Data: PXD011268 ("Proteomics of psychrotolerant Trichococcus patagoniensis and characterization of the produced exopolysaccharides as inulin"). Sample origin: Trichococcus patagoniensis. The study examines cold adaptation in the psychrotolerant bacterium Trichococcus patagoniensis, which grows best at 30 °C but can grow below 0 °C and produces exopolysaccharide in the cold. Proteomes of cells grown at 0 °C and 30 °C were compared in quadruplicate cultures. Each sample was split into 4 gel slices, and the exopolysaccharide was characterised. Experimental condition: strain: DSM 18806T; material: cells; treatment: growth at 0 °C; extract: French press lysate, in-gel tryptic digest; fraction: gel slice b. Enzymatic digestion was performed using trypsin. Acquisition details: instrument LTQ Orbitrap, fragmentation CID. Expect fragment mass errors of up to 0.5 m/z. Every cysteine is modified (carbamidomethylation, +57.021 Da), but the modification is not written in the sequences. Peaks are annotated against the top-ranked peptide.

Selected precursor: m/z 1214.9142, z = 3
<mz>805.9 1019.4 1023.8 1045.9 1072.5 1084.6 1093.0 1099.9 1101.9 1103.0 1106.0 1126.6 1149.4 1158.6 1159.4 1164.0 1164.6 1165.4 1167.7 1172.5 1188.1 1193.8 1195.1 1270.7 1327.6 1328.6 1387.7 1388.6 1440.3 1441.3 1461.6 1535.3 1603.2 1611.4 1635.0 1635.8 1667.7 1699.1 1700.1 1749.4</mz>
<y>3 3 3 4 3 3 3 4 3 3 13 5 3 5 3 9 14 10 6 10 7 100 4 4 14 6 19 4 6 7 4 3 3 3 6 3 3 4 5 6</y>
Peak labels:
  805.9 y14²⁺
  1101.9 b21²⁺
  1158.6 b22²⁺
  1164.6 y10
  1165.4 y10 M+1
  1270.7 y23²⁺
  1327.6 y11
  1328.6 y11 M+1
  1387.7 y25²⁺
Rank 1: AAADVFM[+15.9949]M[+15.9949]PHDQVGQMAEAGLLYPNTKYADEVK (90%)
Modified residues: oxidation on M7 and oxidation on M8
Calculated mass: 3641.6840 Da
Error: +10.1 ppm
Cleavages seen: 6 of 32
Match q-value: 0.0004
From protein: Carbohydrate ABC transporter substrate-binding protein (CUT1 family) (C8U37_104100, A0A2T5INT0)
Residues: 98-130
Observed mass: 3641.721 Da
Residues whose order the peaks leave open: A1-M8, P9-H10, D11-A19, G20-L21, P24-K33